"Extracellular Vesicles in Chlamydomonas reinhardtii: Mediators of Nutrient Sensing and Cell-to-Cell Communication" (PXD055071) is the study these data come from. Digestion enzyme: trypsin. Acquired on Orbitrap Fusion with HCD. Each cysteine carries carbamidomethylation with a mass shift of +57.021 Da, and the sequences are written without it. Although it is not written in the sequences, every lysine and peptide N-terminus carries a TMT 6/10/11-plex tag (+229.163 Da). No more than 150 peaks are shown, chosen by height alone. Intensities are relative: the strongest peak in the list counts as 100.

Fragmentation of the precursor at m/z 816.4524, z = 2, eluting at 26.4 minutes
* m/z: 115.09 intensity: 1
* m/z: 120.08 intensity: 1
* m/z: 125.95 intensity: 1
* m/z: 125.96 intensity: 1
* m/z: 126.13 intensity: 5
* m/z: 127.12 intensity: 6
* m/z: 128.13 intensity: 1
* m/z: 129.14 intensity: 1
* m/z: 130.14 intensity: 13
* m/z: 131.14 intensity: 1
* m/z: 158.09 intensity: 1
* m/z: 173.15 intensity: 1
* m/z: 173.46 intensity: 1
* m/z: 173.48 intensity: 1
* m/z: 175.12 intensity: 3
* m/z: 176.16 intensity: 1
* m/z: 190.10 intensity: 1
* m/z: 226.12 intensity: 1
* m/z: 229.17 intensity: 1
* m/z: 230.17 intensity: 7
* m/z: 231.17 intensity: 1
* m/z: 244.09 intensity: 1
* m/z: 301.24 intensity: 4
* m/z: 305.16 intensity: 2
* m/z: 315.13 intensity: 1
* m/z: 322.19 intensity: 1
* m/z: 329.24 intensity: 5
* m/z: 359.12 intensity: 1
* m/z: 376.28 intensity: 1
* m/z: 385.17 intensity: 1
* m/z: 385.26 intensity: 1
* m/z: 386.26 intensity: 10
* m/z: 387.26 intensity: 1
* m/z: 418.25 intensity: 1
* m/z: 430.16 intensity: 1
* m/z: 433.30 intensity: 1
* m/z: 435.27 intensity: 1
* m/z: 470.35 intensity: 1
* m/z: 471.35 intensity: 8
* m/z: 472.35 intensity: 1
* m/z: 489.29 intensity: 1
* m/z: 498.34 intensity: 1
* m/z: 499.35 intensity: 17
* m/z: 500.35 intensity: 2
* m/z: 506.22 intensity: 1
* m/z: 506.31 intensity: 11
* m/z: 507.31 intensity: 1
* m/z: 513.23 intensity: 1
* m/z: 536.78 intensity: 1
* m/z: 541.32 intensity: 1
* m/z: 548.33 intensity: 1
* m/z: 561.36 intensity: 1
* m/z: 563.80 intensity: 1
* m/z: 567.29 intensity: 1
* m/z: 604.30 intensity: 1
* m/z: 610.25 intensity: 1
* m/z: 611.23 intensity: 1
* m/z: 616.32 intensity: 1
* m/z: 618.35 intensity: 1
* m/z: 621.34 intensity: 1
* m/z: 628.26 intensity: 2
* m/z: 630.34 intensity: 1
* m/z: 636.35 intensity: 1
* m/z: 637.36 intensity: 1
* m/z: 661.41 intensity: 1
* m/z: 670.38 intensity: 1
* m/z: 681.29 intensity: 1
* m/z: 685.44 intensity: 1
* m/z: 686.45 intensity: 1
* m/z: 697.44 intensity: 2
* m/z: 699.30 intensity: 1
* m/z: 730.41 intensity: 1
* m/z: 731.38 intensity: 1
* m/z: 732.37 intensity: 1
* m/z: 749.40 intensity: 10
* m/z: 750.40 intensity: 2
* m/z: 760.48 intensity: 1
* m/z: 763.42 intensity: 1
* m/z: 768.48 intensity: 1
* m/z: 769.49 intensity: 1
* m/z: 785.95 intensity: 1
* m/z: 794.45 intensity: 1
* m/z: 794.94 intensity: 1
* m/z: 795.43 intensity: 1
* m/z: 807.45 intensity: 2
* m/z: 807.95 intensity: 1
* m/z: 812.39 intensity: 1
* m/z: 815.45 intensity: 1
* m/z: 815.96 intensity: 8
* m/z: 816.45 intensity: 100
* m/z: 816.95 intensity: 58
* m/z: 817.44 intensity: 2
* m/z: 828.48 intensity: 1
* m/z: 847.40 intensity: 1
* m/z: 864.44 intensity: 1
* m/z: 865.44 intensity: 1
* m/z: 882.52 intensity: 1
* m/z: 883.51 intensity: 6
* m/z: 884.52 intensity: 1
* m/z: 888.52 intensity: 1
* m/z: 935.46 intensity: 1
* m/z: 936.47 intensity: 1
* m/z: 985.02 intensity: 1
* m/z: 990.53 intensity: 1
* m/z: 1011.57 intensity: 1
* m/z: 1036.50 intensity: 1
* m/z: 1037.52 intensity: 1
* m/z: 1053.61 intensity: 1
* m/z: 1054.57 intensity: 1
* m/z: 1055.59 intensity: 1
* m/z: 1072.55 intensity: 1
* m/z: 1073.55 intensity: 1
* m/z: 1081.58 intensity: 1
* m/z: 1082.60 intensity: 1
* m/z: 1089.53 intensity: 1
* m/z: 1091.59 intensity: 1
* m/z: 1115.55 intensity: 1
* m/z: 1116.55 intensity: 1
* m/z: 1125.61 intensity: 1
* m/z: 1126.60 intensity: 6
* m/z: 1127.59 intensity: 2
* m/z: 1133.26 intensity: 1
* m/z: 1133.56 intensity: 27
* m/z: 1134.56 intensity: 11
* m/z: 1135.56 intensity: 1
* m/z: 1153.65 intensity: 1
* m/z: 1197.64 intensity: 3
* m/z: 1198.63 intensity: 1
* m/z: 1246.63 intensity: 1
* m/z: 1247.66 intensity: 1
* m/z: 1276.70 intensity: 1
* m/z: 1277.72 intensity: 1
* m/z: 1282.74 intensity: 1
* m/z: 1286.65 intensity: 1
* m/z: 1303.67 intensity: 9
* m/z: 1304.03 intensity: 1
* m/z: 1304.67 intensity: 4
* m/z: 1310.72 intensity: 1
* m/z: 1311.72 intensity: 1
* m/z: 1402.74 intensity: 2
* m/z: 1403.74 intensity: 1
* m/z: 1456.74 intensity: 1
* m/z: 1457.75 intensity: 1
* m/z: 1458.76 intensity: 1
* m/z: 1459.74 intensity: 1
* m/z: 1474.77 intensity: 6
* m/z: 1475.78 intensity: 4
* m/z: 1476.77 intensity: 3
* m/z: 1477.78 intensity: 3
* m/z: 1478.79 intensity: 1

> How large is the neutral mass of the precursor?
With 1.00728 as the proton mass, (m/z − 1.00728) × 2 = 1630.890 Da.

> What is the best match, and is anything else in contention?
VGIPTADQDAIFR
Certainty: almost certain
Other possibilities: nothing close

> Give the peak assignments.
120.08 imm. F; 126.13 reporter ion; 127.12 reporter ion; 128.13 reporter ion; 129.14 reporter ion; 130.14 reporter ion; 131.14 reporter ion; 158.09 y1-NH3; 175.12 y1; 230.17 cleaved tag; 231.17 cleaved tag M+1; 244.09 internal DQ; 301.24 a1; 305.16 y2-NH3; 315.13 internal ADQ; 322.19 y2; 329.24 b1; 359.12 internal DQD; 385.17 internal PTAD; 386.26 b2; 387.26 b2 M+1; 418.25 y3-NH3; 430.16 internal ADQD; 435.27 y3; 471.35 a3; 472.35 a3 M+1; 489.29 y4-NH3; 499.35 b3; 500.35 b3 M+1; 506.31 y4; 507.31 y4 M+1; 513.23 internal PTADQ; 567.29 y10 2+; 621.34 y5; 628.26 internal PTADQD; 697.44 b5; 731.38 y6-H2O; 732.37 y6-NH3; 749.40 y6; 750.40 y6 M+1; 768.48 b6; 769.49 b6 M+1; 807.45 prec-H2O 2+; 807.95 prec-H2O 2+ M+1; 816.45 prec 2+; 816.95 prec 2+ M+1; 847.40 y7-NH3; 883.51 b7; 884.52 b7 M+1; 935.46 y8; 936.47 y8 M+1; 1011.57 b8; 1036.50 y9; 1115.55 y10-H2O; 1116.55 y10-H2O M+1; 1126.60 b9; 1127.59 b9 M+1; 1133.56 y10; 1134.56 y10 M+1; 1135.56 y10 M+2; 1197.64 b10; 1198.63 b10 M+1; 1286.65 y12-NH3; 1303.67 y12; 1304.67 y12 M+1; 1310.72 b11; 1311.72 b11 M+1

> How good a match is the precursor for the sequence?
Against the calculated m/z of 816.4514, the error is +1.3 ppm.

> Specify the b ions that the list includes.
b1, b2, b3, b5, b6, b7, b8, b9, b10 and b11.

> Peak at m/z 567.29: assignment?
What appears at m/z 567.29 is y10 2+, namely the last 10 residues (PTADQDAIFR), charge 2+.

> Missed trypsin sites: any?
None.